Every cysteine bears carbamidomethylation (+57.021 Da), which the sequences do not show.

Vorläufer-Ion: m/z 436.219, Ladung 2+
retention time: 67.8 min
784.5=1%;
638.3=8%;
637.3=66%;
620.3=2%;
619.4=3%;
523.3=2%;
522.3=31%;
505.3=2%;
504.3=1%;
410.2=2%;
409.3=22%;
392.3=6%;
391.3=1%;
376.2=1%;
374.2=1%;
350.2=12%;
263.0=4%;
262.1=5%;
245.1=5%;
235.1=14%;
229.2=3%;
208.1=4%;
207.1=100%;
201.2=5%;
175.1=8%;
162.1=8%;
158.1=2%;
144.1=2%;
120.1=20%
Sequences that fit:
1) SFDIFSR (confidence 99%)
Molecular formula: C40H58N10O12 | Calculated mass: 870.4236 Da | Intensity explained: 90% | Bonds covered: 5 of 6 | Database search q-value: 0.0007 | Neutral mass: 870.423 Da | Residues whose order the peaks leave open: S1-F2
Interpreted peaks:
immonium F 120.1
y(1)-NH3 158.1
y(1) 175.1
a(2) 207.1
b(2) 235.1
y(2)-NH3 245.1
y(2) 262.1
b(3) 350.2
y(3)-NH3 392.3
y(3) 409.3
y(3) iso1 410.2
y(4)-H2O 504.3
y(4)-NH3 505.3
y(4) 522.3
y(4) iso1 523.3
y(5)-H2O 619.4
y(5) 637.3
y(5) iso1 638.3

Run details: Species listed for the study: Rhizobium sp. Leaf68 and Sphingomonas sp. Leaf257. Proteolysis was carried out with trypsin. Note that the data were acquired on Orbitrap Fusion with HCD fragmentation. The fragment scans are low resolution (about ±0.5 m/z).